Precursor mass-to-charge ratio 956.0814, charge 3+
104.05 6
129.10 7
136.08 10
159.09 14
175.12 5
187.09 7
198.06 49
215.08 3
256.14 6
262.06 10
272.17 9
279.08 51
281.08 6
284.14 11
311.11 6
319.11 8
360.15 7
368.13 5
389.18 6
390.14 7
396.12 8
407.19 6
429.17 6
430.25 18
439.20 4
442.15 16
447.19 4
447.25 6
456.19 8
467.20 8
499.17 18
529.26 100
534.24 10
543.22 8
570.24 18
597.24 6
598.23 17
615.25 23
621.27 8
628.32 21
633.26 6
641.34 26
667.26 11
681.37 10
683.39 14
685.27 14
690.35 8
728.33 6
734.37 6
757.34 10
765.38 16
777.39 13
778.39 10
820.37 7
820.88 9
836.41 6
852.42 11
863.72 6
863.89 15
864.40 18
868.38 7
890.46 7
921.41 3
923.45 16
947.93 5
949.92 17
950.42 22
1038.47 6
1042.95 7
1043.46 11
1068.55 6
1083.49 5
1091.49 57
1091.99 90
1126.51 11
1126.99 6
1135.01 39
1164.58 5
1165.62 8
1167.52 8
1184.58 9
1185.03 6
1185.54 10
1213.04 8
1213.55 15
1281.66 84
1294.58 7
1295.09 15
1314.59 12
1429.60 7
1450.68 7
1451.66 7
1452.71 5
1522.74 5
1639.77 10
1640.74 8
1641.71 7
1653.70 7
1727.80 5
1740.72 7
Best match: MM(ox)YGVSPWGDSPIDFEDSAHVPC(cam)PR
Probability: 60%
Also possible: M(ox)MYGVSPWGDSPIDFEDSAHVPC(cam)PR [35%]
Observed mass: 2865.222 Da
Peak labels under the best match: 104.05 immonium M; 136.08 immonium Y; 159.09 immonium W; 175.12 y1; 215.08 b2-CH4SO; 256.14 internal PW-CO; 272.17 y2; 279.08 b2; 284.14 internal PW; 311.11 internal M(ox)Y; 368.13 internal M(ox)YG; 407.19 internal YGVS; 442.15 b3; 456.19 internal PWGD; 467.20 internal M(ox)YGV; 499.17 b4; 529.26 y4; 534.24 b5-CH4SO; 543.22 internal PWGDS; 570.24 a5; 598.23 b5; 621.27 b6-CH4SO; 628.32 y5; 667.26 b6-H2O; 685.27 b6; 765.38 y6; 820.37 y14++; 820.88 y14++ 13C; 836.41 y7; 863.89 y15++; 864.40 y15++ 13C; 921.41 y16++; 923.45 y8; 949.92 y17++; 950.42 y17++ 13C; 1038.47 y9; 1042.95 y18++; 1091.49 y19++; 1091.99 y19++ 13C; 1135.01 y20++; 1167.52 y10; 1213.04 y22++; 1213.55 y22++ 13C; 1294.58 y23++; 1314.59 y11; 1429.60 y12; 1639.77 y14

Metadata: Material from Homo sapiens was analysed. Sample details: strain: HEK293T; medium: DMEM with 10% fetal calf serum and 2 mM glutamine; method: Q Exactive, HCD, label-free. The proteins were cleaved with trypsin. Which fragmentation method? HCD.